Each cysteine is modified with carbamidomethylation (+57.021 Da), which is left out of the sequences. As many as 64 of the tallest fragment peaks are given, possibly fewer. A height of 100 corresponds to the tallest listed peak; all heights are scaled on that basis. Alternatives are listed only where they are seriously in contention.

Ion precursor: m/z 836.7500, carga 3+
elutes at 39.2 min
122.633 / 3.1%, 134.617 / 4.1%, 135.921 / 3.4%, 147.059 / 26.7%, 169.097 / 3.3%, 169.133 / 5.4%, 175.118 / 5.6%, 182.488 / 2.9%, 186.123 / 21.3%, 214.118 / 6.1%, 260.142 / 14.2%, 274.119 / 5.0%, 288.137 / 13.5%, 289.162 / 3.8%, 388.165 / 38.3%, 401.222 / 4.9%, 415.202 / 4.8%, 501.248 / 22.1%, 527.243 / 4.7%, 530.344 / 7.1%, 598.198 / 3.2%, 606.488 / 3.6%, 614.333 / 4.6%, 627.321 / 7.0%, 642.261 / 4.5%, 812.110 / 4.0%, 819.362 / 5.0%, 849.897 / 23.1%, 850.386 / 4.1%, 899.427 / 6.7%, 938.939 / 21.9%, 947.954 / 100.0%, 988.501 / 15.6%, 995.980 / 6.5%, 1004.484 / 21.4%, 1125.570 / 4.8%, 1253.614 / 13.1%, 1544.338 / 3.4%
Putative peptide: [Carbamyl]-NVMLLPVGSADDGAHSQNEKLNR
How sure: 75%
Other contenders: something unlisted (prob. 25%)
Peak labels: 175.118 y1; 289.162 y2; 530.344 y4; 988.501 y8; 1125.570 y9; 1253.614 y11; 627.321 y11++; 849.897 y16++; 899.427 y17++; 947.954 y18++; 1004.484 y19++; 388.165 b3; 501.248 b4; 614.333 b5; 938.939 y18-H2O++; 995.980 y19-NH3++; 527.243 internal PVGSAD

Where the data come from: Sample source (organism): Homo sapiens. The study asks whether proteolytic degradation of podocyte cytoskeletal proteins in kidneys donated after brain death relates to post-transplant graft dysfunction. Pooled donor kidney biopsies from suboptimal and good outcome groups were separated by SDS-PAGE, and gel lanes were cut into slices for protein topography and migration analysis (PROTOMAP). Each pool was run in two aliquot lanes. Conditions of this sample: run type: fraction series; material: kidney cortex biopsy, pooled; fraction: gel slice 13. The peptides result from digestion with trypsin. MS instrument: Q Exactive HF.